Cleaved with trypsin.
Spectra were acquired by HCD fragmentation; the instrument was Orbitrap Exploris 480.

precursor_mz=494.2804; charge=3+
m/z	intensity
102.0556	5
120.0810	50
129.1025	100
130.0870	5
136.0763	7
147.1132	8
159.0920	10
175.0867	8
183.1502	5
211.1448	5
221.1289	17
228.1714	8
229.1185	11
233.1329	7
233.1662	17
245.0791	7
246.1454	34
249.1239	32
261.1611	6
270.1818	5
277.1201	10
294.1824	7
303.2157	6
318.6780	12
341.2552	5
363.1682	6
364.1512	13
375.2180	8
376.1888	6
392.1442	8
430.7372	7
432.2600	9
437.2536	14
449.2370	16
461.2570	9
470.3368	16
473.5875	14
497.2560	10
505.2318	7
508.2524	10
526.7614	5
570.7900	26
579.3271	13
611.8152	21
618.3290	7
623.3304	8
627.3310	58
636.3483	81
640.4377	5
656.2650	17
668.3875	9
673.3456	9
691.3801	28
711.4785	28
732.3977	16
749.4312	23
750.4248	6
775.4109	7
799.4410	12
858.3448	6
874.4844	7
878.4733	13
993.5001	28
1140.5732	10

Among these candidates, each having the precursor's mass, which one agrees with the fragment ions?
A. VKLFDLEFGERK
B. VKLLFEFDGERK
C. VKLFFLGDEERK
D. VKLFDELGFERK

D
Match counts for b and y ions: 14 for A, 10 for B, 11 for C and 18 for D.

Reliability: very strong
Fragment annotation:
* 102.0556 = E immonium
* 120.0810 = F immonium
* 129.1025 = y1-H2O+
* 130.0870 = y1-NH3+
* 147.1132 = y1+
* 211.1448 = b2-NH3+
* 228.1714 = b2+
* 233.1662 = int LF-CO
* 245.0791 = int DE
* 249.1239 = int FE-CO
* 261.1611 = int LF
* 277.1201 = int FE
* 303.2157 = y2+
* 318.6780 = y5++
* 341.2552 = b3+
* 375.2180 = y6++
* 376.1888 = int LFD
* 392.1442 = int FDE
* 430.7372 = y7-H2O++
* 432.2600 = y3+
* 461.2570 = y11+++
* 497.2560 = y8++
* 505.2318 = int LFDE
* 570.7900 = y9++
* 579.3271 = y4+
* 627.3310 = y10++
* 636.3483 = y5+
* 691.3801 = y11++
* 732.3977 = b6+
* 749.4312 = y6+
* 878.4733 = y7+
* 993.5001 = y8+
* 1140.5732 = y9+